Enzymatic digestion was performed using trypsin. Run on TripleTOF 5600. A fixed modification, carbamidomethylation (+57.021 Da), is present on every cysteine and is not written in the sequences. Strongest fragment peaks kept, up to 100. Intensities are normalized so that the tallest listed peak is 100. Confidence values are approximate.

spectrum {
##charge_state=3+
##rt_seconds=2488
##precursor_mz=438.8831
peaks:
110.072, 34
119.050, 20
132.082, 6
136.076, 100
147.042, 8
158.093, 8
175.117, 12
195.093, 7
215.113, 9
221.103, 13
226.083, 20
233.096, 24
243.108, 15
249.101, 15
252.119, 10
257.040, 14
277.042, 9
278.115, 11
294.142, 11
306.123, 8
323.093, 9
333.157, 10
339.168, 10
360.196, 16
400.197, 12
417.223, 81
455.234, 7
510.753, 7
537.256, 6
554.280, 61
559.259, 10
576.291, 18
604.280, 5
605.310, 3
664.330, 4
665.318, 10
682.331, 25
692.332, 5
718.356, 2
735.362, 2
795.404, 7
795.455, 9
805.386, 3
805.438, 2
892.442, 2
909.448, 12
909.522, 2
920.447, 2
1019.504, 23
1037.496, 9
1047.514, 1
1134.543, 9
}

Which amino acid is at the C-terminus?
R, that is, arginine.

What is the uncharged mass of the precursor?
1313.627 Da, i.e. (m/z − 1.00728) × 3.

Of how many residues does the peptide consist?
Length: 12 residues.

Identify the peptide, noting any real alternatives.
YNQNLQHGGGAR
Conf.: confident
Alternative assignments: none

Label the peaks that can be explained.
imm. H = 110.072; imm. Y = 136.076; y1-NH3 = 158.093; y1 = 175.117; NQ-CO internal = 215.113; NQ internal = 243.108; b2 = 278.115; y7-NH3(2+) = 333.157; y4 = 360.196; y5-NH3 = 400.197; y5 = 417.223; y9(2+) = 455.234; y10-NH3(2+) = 510.753; y6-NH3 = 537.256; y6 = 554.280; y11(2+) = 576.291; y7-NH3 = 665.318; y7 = 682.331; y8 = 795.404; y9-NH3 = 892.442; y9 = 909.448; y11-NH3 = 1134.543

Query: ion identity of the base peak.
The signal at m/z 136.076 corresponds to imm. Y, namely the immonium ion of tyrosine.

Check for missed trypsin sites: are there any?
No site was missed.

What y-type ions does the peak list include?
y1, y4, y5, y6, y7, y8, y9 and y11.

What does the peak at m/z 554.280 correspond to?
The peak at m/z 554.280 belongs to y6, i.e. the last 6 residues (HGGGAR), charge 1+.